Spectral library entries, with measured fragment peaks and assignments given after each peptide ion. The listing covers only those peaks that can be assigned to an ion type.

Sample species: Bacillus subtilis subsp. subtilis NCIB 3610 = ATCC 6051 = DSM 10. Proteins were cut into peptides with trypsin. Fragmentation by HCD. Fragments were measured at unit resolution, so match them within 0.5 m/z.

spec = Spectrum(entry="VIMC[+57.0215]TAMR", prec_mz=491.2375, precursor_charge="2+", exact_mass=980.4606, mz_values=[213.22, 377.11, 385.14, 460.29, 476.24, 587.26, 605.24, 621.28, 638.18, 639.24, 751.32, 752.23, 769.43, 882.47], intensity_values=[19, 4, 5, 2, 13, 3, 11, 3, 12, 6, 3, 4, 100, 3], label=["b2", "y3", "y6^2+", "y4-18", "a4", "b5-18", "b5", "y5-17", "y5", "y5 iso1", "y6-18", "y6-17", "y6", "y7"])
P(correct): 0.99

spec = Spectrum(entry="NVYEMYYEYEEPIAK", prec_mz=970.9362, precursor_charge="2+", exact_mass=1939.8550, mz_values=[214.15, 218.11, 331.14, 359.07, 360.19, 377.14, 411.16, 428.22, 429.24, 478.16, 489.19, 506.17, 507.19, 557.29, 558.10, 609.21, 637.12, 686.30, 849.37, 978.29, 979.40, 1141.49], intensity_values=[45, 26, 7, 5, 7, 31, 8, 100, 36, 6, 6, 24, 8, 17, 7, 7, 8, 14, 17, 14, 11, 26], label=["b2", "y2", "y3", "b3-18", "b3-17", "b3", "y4-17", "y4", "y4 iso1", "a4", "b4-17", "b4", "b4 iso1", "y5", "y5 iso1", "a5", "b5", "y6", "y7", "y8", "y8 iso1", "y9"])
P(correct): 0.99

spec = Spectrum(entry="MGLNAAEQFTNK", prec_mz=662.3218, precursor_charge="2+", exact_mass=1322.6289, mz_values=[244.15, 261.06, 284.11, 302.19, 345.18, 362.18, 399.00, 416.09, 470.27, 487.14, 509.18, 620.27, 637.24, 653.24, 748.34, 766.25, 767.34, 837.35, 838.43, 908.64, 1022.47, 1023.49, 1046.42, 1192.61], intensity_values=[26, 41, 14, 47, 19, 55, 24, 17, 21, 17, 38, 21, 37, 16, 17, 63, 19, 100, 28, 72, 69, 28, 15, 22], label=["y2-17", "y2", "b3-18", "b3", "y3-17", "y3", "b4-17", "b4", "b5-17", "b5", "y4", "y5-17", "y5", "p-18^2+", "y6-18", "y6", "y6 iso1", "y7", "y7 iso1", "y8", "y9", "y9 iso1", "b10-17", "y11"])
P(correct): 0.99